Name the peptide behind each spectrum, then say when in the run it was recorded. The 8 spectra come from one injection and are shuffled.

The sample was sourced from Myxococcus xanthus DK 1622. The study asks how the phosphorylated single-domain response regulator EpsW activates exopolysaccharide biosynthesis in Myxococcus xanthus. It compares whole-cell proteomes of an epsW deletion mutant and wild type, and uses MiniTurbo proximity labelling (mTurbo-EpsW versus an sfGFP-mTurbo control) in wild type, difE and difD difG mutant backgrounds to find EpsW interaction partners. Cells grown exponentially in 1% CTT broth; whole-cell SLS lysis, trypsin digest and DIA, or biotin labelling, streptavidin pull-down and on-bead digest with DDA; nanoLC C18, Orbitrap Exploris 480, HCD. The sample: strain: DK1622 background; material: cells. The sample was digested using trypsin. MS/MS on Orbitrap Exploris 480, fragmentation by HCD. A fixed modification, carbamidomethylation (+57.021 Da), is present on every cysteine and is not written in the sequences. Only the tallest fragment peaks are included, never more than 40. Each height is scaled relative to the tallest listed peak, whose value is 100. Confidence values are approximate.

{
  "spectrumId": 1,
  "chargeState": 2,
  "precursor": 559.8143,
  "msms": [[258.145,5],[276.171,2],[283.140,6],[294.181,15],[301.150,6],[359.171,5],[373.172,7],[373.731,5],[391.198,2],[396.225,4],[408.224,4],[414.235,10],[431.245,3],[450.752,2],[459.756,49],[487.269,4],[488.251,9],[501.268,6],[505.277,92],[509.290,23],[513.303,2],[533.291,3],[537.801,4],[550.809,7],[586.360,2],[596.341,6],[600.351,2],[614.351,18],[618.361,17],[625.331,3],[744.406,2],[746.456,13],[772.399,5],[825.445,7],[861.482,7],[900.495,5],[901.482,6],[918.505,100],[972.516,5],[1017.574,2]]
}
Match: TVGDKIPNFK
How sure: 0.99
Peak identities:
294.181 y2
408.224 y3
505.277 y4
618.361 y5
746.456 y6
373.731 y6++
861.482 y7
431.245 y7++
918.505 y8
459.756 y8++
1017.574 y9
509.290 y9++
258.145 b3
373.172 b4
501.268 b5
614.351 b6
825.445 b8
972.516 b9
276.171 y2-H2O
391.198 y3-NH3
487.269 y4-H2O
488.251 y4-NH3
900.495 y8-H2O
901.482 y8-NH3
450.752 y8-H2O++
596.341 b6-H2O
586.360 a6
550.809 p-H2O++
301.150 int(GDK)
359.171 int(PNF)
414.235 int(GDKI)
Eluted at 23.8 min

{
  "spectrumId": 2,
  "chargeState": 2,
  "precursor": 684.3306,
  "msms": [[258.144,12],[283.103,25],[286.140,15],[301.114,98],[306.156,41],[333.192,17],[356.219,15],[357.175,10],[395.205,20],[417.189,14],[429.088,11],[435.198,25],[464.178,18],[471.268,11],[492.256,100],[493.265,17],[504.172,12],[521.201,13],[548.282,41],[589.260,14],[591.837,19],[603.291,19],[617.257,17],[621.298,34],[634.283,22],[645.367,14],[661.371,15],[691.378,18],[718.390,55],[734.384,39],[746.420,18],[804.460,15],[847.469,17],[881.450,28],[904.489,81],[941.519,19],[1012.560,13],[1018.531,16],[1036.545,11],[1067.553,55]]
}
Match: DGQYGLIEPHAPA
How sure: 0.99
Peak identities:
258.144 y3
395.205 y4
492.256 y5
621.298 y6
734.384 y7
847.469 y8
904.489 y9
1067.553 y10
301.114 b3
464.178 b4
521.201 b5
634.283 b6
603.291 y6-H2O
283.103 b3-H2O
504.172 b5-NH3
617.257 b6-NH3
306.156 int(PHA)
356.219 int(LIE)
435.198 int(EPHA)
Eluted at 23.0 min

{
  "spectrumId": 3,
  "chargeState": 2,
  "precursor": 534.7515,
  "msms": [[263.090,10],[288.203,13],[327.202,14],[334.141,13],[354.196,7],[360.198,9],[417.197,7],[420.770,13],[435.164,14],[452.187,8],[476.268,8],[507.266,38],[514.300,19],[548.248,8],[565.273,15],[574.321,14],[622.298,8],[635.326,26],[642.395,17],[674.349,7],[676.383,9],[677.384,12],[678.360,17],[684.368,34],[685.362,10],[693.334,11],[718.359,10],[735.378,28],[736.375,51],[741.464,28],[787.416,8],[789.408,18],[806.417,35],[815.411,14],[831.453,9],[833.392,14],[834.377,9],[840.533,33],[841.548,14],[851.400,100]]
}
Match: QHDALLGAED
How sure: 0.99
Peak identities:
263.090 y2
452.187 b4
565.273 b5
678.360 b6
735.378 b7
806.417 b8
435.164 b4-NH3
548.248 b5-NH3
718.359 b7-NH3
Eluted at 16.7 min

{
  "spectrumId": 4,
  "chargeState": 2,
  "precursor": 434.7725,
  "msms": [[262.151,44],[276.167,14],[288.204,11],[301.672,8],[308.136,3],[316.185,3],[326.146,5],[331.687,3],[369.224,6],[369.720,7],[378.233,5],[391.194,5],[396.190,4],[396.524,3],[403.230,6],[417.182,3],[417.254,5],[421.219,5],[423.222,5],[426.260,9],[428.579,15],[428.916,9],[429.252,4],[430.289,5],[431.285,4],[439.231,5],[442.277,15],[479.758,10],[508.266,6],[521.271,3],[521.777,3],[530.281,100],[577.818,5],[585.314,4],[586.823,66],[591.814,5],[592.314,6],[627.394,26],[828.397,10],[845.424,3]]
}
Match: LQGKPGIR
How sure: 0.95
Peak identities:
288.204 y2
442.277 y4
627.394 y6
378.233 y7++
369.720 y7-NH3++
426.260 p-NH3++
Eluted at 11.0 min

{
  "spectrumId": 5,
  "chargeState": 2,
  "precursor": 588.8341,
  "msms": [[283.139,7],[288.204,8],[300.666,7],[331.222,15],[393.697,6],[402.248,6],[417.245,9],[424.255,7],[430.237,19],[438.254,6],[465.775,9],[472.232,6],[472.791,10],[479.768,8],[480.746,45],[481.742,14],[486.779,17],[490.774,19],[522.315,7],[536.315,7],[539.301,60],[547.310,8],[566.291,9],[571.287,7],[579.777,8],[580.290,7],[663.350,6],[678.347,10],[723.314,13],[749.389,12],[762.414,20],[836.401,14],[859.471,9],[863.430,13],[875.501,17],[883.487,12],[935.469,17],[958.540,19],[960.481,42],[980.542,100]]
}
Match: VPPPKNEPVLS
How sure: 0.99
Peak identities:
883.487 y8
980.542 y9
490.774 y9++
539.301 y10++
762.414 b7
859.471 b8
430.237 b8++
958.540 b9
479.768 b9++
536.315 b10++
566.291 int(PPKNE)
663.350 int(PPPKNE)
Eluted at 15.6 min

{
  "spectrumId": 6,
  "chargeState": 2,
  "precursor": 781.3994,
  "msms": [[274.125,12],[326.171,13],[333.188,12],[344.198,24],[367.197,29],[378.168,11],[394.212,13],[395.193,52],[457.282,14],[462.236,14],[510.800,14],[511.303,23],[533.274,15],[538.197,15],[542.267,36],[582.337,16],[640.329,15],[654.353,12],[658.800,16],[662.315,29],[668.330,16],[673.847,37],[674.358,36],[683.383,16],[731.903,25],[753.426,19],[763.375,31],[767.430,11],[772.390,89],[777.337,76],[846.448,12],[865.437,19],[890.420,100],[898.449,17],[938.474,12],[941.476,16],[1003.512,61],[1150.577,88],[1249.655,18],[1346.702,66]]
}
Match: QSPVFLLDEAESAR
How sure: 0.99
Peak identities:
333.188 y3
462.236 y4
533.274 y5
662.315 y6
777.337 y7
890.420 y8
1003.512 y9
1150.577 y10
1249.655 y11
1346.702 y12
673.847 y12++
394.212 b4-H2O
395.193 b4-NH3
542.267 b5-NH3
654.353 b6-H2O
772.390 p-H2O++
344.198 int(PVF)
457.282 int(PVFL)
Eluted at 30.3 min

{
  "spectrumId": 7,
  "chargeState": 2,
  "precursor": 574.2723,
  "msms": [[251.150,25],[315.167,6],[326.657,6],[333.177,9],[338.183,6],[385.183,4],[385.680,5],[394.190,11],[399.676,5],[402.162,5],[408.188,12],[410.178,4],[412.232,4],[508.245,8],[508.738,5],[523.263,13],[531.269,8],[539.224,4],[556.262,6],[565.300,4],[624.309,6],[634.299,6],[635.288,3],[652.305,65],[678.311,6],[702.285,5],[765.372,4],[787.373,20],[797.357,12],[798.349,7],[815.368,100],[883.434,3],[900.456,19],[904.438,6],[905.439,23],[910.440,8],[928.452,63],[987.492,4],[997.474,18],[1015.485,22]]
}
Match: LHSGQEYLSN
How sure: 0.99
Peak identities:
333.177 y3
251.150 b2
338.183 b3
523.263 b5
652.305 b6
326.657 b6++
815.368 b7
408.188 b7++
928.452 b8
1015.485 b9
508.245 b9++
315.167 y3-H2O
634.299 b6-H2O
797.357 b7-H2O
798.349 b7-NH3
399.676 b7-NH3++
910.440 b8-H2O
997.474 b9-H2O
624.309 a6
787.373 a7
900.456 a8
987.492 a9
402.162 int(SGQE)
410.178 int(HSGQ)
Eluted at 13.0 min

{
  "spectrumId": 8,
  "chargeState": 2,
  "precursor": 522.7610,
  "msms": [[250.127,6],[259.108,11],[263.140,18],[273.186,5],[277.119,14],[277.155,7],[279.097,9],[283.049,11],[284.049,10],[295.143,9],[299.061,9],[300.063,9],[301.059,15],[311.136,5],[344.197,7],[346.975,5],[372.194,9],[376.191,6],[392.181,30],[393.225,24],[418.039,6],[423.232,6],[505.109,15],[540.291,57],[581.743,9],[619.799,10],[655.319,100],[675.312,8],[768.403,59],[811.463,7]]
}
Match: EFLDFFAR
How sure: 0.99
Peak identities:
393.225 y3
540.291 y4
655.319 y5
768.403 y6
277.119 b2
259.108 b2-H2O
372.194 b3-H2O
295.143 int(FF)
Eluted at 34.5 min